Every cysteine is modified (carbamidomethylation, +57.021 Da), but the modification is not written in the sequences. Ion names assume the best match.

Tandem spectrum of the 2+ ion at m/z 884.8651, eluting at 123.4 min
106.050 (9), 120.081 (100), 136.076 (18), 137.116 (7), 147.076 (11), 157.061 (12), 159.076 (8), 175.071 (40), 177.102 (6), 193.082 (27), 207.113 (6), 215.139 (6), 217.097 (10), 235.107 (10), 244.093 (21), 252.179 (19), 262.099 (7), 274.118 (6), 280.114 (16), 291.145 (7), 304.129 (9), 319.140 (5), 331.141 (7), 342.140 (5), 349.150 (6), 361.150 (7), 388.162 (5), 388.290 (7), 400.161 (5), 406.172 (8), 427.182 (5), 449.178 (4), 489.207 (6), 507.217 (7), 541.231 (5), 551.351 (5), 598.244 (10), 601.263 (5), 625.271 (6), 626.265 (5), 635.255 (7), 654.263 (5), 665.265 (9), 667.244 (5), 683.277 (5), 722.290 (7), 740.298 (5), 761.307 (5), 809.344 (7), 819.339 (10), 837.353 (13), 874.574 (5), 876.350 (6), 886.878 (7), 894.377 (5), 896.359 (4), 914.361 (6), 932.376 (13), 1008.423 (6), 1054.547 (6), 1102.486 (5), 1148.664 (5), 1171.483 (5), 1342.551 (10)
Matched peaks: y_1 at 106.050; immonium F at 120.081; immonium Y at 136.076; y_2-H2O at 175.071; y_2 at 193.082; a_2 at 207.113; b_2-H2O at 217.097; b_2 at 235.107; y_3-H2O at 262.099; y_3 at 280.114; b_3-H2O at 304.129; internal GGGF at 319.140; internal CGL at 331.141; internal GGFS at 349.150; b_4-H2O at 361.150; internal CGLG at 388.162; y_4 at 427.182; b_6-H2O at 489.207; b_6 at 507.217; y_6 at 541.231; y_7 at 598.244; b_7 at 667.244; y_8 at 761.307; b_9-H2O at 819.339; b_9 at 837.353; precursor-NH3++ at 876.350; b_10 at 894.377; y_11-H2O at 914.361; y_11 at 932.376; b_12 at 1008.423; y_13 at 1102.486; b_13 at 1171.483; b_16 at 1342.551
Hits:
1) FSSGGACGLGGGYGGGFSSS (very strong, 99%)
Molecular formula: C74H105N21O28S; Mass error: -0.1 ppm; Bond coverage: 12 of 19; Observed mass: 1767.716 Da

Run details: Origin (species): Homo sapiens. The sample: material: breast tumour tissue (FFPE) spiked with super-SILAC mix. Fragmentation used: HCD.